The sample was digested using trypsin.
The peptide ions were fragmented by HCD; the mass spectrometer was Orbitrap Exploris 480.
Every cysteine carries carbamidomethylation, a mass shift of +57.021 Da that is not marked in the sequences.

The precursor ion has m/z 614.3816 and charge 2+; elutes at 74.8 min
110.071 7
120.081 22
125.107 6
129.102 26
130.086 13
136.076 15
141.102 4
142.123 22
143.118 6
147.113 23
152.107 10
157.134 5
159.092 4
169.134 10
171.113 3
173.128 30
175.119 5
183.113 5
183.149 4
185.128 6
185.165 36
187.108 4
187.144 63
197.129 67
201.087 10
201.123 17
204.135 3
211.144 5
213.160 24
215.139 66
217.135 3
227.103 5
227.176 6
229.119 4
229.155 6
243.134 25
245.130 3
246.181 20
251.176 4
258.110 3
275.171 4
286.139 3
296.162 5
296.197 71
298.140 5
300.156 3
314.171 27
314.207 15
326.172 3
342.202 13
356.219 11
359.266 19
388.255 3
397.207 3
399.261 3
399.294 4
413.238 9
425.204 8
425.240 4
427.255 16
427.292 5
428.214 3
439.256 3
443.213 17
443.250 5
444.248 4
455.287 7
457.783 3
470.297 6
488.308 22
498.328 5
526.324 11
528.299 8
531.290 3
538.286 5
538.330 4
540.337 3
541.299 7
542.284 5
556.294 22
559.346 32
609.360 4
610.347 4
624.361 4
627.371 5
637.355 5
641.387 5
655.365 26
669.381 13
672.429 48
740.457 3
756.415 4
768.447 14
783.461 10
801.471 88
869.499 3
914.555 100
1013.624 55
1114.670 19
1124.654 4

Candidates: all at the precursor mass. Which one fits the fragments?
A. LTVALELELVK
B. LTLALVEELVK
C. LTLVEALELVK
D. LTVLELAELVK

D fits best. Totals of matched b and y ions: 14 for A, 10 for B, 13 for C and 16 for D.

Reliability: very high, 99%
Fragment annotation:
  147.113 y1
  246.181 y2
  359.266 y3
  488.308 y4
  559.346 y5
  672.429 y6
  801.471 y7
  914.555 y8
  457.783 y8++
  1013.624 y9
  1114.670 y10
  215.139 b2
  314.207 b3
  427.292 b4
  740.457 b7
  869.499 b8
  129.102 y1-H2O
  130.086 y1-NH3
  229.155 y2-NH3
  470.297 y4-H2O
  783.461 y7-H2O
  197.129 b2-H2O
  296.197 b3-H2O
  187.144 a2
  399.294 a4
  157.134 internal LA-CO
  173.128 internal TV-CO
  183.113 internal TV-H2O
  185.128 internal LA
  185.165 internal VL-CO
  201.087 internal AE
  201.123 internal TV
  213.160 internal VL
  243.134 internal LE
  296.162 internal ELA-H2O
  314.171 internal ELA
  342.202 internal VLE
  356.219 internal LEL
  413.238 internal AELV
  427.255 internal LELA
  443.213 internal ELAE
  443.250 internal TVLE
  455.287 internal VLEL